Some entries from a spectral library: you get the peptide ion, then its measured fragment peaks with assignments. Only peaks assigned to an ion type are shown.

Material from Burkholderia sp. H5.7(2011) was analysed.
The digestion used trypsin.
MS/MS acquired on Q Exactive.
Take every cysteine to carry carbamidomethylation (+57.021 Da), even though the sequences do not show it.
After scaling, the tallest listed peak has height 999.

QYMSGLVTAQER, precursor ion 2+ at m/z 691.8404
101.071 155 a1
104.053 711 imm M
136.075 414 imm Y
175.119 523 y1
200.103 279 int AQ
264.133 999 a2
274.118 726 b2-H2O
292.128 493 b2
405.159 102 b3-H2O
406.145 413 b3-NH3
415.192 94 y3-NH3
423.166 134 b3
493.176 101 b4-NH3
503.254 287 y4
587.283 87 y5-NH3
604.304 968 y5
703.371 918 y6
816.454 165 y7
873.474 575 y8
960.508 821 y9
1091.551 499 y10
Confidence: very high, 99%

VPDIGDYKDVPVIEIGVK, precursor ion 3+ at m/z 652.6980
136.076 144 imm Y
147.113 153 y1
169.134 304 a2
185.093 84 int PD-CO
197.129 242 b2
213.087 359 int PD
292.166 61 int YK
303.203 160 y3
310.212 46 int PVI
312.156 133 b3
326.171 110 int PDI
397.245 62 a4
407.194 44 int DYK
416.288 198 y4
425.239 43 b4
427.771 445 y8++
439.256 102 int PVIE
498.219 188 int PDIGD
502.241 238 b9++
506.259 49 int YKDV
545.331 120 y5
552.338 37 int PVIEI
597.287 87 b6
598.865 37 y11++
609.362 68 int PVIEIG
619.673 103 y17+++
658.415 367 y6
661.284 63 int PDIGDY
680.403 77 y12++
757.484 190 y7
766.422 90 y14++
766.922 114 y14++ isotope
822.965 155 y15++
854.537 999 y8
880.478 205 y16++
929.007 208 y17++
953.606 94 y9
985.462 56 b9-H2O
1003.475 216 b9
1068.634 223 y10
1102.544 66 b10
1196.718 42 y11
Confidence: very high, 99%

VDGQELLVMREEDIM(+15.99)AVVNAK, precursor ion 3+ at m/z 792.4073
186.087 320 int GQ
187.108 388 a2
215.102 548 b2
218.150 269 y2
301.114 242 int DGQ
315.129 97 int GQE
315.167 288 y3-NH3
332.193 568 y3
400.181 98 b4
430.157 227 int DGQE
431.260 500 y4
511.214 98 b5-H2O
529.221 112 b5
530.329 113 y5
601.362 299 y6
729.376 127 y13-CH4SO++
748.404 106 y7
761.373 675 y13++
778.912 281 y14-CH4SO++
810.907 926 y14++
835.453 450 y15-CH4SO++
861.480 229 y8
867.447 999 y15++
891.994 402 y16-CH4SO++
923.989 781 y16++
956.511 522 y17-CH4SO++
979.515 107 y17-H2O++
980.003 122 y17-NH3++
988.516 765 y17++
1049.054 367 y19-CH4SO++
1081.049 518 y19++
1138.565 588 y20++
Confidence: very high, 98%

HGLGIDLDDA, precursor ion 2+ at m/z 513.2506
86.097 999 imm L/I
88.040 271 imm D
90.056 214 y1
110.072 170 imm H
143.118 113 int GL-CO
171.113 45 int GL
187.072 123 y2-H2O
195.088 181 b2
201.124 150 int ID-CO
203.067 89 int DD-CO
205.082 349 y2
228.135 31 int GLG
229.119 189 int ID
231.061 211 int DD
290.161 80 b3-H2O
297.157 25 b6++
302.098 30 y3-H2O
308.171 104 b3
320.111 31 y3
344.146 107 int DLD
365.193 175 b4
399.226 27 int LGID
450.283 163 a5
459.173 24 int DLDD
478.278 308 b5
575.295 56 b6-H2O
593.305 893 b6
678.395 85 a7
706.391 128 b7
803.404 32 b8-H2O
821.416 222 b8
936.443 81 b9
Confidence: very high, 99%

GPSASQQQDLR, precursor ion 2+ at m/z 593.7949
86.097 190 imm L/I
101.071 229 imm Q
127.087 921 a2
129.113 66 imm R
155.082 628 b2
158.093 65 y1-NH3
175.119 459 y1
224.102 351 b3-H2O
242.114 418 b3
288.203 999 y2
295.139 246 b4-H2O
531.287 162 y4
585.292 82 prec-NH3++
642.332 75 y5-NH3
659.352 244 y5
787.399 164 y6
874.442 483 y7
945.456 211 y8
1015.494 80 y9-NH3
1032.501 154 y9
Confidence: very high, 99%

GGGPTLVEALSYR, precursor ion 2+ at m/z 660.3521
127.087 62 int GP-CO
136.076 83 imm Y
155.082 30 int GP
171.113 87 int PT-CO
172.072 23 b3
175.119 146 y1
181.098 72 int PT-H2O
185.128 20 int AL
197.129 72 int TL-H2O
199.108 66 int PT
215.140 20 int TL
238.119 39 int GPT-H2O
256.129 83 int GPT
269.124 22 b4
338.182 62 y2
352.161 180 b5-H2O
370.172 65 b5
425.213 159 y3
455.262 67 a6
465.244 214 b6-H2O
483.257 65 b6
538.296 92 y4
564.313 87 b7-H2O
574.823 23 y10++
609.335 280 y5
651.349 30 prec-H2O++
738.376 649 y6
837.446 999 y7
950.530 279 y8
1051.574 142 y9
Confidence: very high, 99%